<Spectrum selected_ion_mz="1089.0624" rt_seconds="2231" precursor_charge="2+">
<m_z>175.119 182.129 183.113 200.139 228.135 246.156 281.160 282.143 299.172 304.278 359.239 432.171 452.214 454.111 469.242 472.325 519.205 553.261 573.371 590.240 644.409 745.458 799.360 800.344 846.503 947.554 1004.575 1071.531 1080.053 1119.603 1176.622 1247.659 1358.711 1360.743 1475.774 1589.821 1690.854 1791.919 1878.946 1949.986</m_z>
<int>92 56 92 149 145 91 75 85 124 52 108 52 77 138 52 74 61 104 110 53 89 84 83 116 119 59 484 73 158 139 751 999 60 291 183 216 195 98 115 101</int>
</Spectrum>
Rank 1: QVASTTNDIAGDGTTTATLLAR (confidence 99%)
Modifications: none | Theoretical neutral mass: 2176.0972 Da | Mass error: +6.0 ppm | Bond coverage: 20 of 21 | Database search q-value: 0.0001 | Protein match: Heat shock protein HSP60 (TGGT1_247550, A0A125YNH1) | Protein positions: 98-119 | Measured neutral mass: 2176.110 Da | Order not shown by the fragments: Q1-V2
Fragment ions: y1 at 175.119 | a2 at 200.139 | b2 at 228.135 | y2 at 246.156 | b3-H2O at 281.160 | b3-NH3 at 282.143 | b3 at 299.172 | y3 at 359.239 | int. TTND at 432.171 | b5-H2O at 469.242 | y4 at 472.325 | y5 at 573.371 | y6 at 644.409 | y7 at 745.458 | b8-H2O at 799.360 | b8-NH3 at 800.344 | y8 at 846.503 | y9 at 947.554 | y10 at 1004.575 | p-H2O++ at 1080.053 | y11 at 1119.603 | y12 at 1176.622 | y13 at 1247.659 | y14 at 1360.743 | y15 at 1475.774 | y16 at 1589.821 | y17 at 1690.854 | y18 at 1791.919 | y19 at 1878.946 | y20 at 1949.986

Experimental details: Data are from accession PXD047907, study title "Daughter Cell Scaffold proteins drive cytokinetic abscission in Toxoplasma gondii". The sample was sourced from Toxoplasma gondii GT1. Sample details: material: tachyzoites. Digest: trypsin. The data come from Q Exactive.